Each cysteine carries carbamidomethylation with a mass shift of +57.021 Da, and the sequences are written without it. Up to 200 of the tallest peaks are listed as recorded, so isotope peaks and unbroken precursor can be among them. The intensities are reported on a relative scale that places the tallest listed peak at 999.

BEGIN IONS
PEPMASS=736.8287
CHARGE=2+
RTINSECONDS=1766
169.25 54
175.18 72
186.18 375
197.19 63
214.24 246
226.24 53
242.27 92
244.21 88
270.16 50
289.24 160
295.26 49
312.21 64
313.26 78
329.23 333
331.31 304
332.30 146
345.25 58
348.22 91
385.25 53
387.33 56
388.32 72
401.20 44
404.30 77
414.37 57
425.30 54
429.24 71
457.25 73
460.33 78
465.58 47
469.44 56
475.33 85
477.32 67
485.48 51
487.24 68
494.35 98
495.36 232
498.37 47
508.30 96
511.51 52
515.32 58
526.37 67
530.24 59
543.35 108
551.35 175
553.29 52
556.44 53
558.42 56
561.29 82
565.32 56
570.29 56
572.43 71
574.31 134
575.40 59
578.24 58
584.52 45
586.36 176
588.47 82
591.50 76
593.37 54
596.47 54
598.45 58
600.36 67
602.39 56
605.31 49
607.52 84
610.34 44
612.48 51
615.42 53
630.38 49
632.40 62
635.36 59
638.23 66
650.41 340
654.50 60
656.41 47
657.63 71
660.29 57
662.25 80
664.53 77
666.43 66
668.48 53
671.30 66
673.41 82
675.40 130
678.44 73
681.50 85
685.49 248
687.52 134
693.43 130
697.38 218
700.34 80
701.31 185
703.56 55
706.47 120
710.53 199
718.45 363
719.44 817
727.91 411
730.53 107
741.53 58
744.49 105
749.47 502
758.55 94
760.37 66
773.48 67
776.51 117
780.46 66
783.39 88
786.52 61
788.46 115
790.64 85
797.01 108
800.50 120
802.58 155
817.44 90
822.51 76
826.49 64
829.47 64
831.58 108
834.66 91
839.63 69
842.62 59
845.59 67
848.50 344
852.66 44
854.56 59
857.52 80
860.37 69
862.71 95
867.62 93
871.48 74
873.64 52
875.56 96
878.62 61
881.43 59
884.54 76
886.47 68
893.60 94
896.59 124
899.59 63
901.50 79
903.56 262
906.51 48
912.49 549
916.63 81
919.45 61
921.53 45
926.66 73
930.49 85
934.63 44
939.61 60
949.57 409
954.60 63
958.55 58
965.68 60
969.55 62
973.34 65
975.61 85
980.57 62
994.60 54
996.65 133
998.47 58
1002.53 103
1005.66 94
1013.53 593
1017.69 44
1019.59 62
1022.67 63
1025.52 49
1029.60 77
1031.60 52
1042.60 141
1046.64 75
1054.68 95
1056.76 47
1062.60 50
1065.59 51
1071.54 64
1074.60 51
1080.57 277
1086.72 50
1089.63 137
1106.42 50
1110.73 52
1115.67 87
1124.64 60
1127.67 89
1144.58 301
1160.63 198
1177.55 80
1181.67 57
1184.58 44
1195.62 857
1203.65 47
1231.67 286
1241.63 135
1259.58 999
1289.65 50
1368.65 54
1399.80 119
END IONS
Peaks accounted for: 175.18 y1; 289.24 y2; 404.30 y3; 551.35 y4; 650.41 y5; 749.47 y6; 912.49 y7; 1013.53 y8; 1144.58 y9; 1259.58 y10; 214.24 b2; 329.23 b3; 460.33 b4; 561.29 b5; 1184.58 b10; 1241.63 y10-H2O; 197.19 b2-NH3; 312.21 b3-NH3; 543.35 b5-H2O; 186.18 a2; 727.91 precursor-H2O++
Match: NVDMTYVVM[+15.9949]DNR
Chance of being right: 0.99
Calculated monoisotopic mass: 1471.6436 Da | Bond coverage: 10 of 11 | Stretches of unproven order: N1-V2

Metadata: Sample conditions: run type: fraction series; organism: Candidatus Nanohaloarchaeum antarcticus with Halorubrum lacusprofundi (enrichment co-culture); material: cells (whole cell protein extract); extract: SDS-PAGE gel slice, in-gel trypsin digest; fraction: gel slice below 52 kDa. The proteins had been digested by trypsin. The experiment used Orbitrap Fusion Lumos as its mass spectrometer. Low-resolution MS/MS; allow 0.5 m/z on fragment masses.